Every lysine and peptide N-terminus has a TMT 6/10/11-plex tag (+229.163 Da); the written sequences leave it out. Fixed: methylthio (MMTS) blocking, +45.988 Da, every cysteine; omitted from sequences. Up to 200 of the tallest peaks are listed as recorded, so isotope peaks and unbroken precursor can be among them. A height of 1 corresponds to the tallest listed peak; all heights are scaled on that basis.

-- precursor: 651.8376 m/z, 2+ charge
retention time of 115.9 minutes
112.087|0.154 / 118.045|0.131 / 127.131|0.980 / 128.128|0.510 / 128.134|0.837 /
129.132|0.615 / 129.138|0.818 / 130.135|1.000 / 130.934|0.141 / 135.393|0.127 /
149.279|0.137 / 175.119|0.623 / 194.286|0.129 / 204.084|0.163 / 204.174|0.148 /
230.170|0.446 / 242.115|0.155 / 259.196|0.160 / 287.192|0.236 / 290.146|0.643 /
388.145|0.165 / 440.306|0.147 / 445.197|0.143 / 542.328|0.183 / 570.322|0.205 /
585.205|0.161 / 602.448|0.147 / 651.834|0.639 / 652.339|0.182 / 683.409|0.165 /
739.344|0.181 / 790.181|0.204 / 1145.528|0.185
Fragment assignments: {"175.119": "y1", "290.146": "y2", "287.192": "b1", "570.322": "b3", "683.409": "b4", "388.145": "y3-17", "259.196": "a1", "542.328": "a3", "651.834": "precursor^2+", "112.087": "imm R-17", "230.170": "tag ion", "127.131": "tag reporter", "128.128": "tag reporter", "128.134": "tag reporter", "129.132": "tag reporter", "129.138": "tag reporter", "130.135": "tag reporter", "652.339": "precursor^2+ 13C"}
Top candidate: GPWLSQDDR
How sure: 99%
Chemical formula: C54[13C]4H88N15[15N]O18; Precursor mass error: +3.0 ppm; Intensity explained: 79%; Protein's organism: Oryctolagus cuniculus

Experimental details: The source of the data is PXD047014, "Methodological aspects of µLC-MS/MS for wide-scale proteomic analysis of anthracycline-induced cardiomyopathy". Material from Oryctolagus cuniculus was analysed. Recorded for this sample: strain: New Zealand White; material: left ventricular myocardium; tmt channels: daunorubicin-treated and saline control, 3 animals each. For digestion, trypsin was used. Which instrument and fragmentation? Q Exactive and HCD.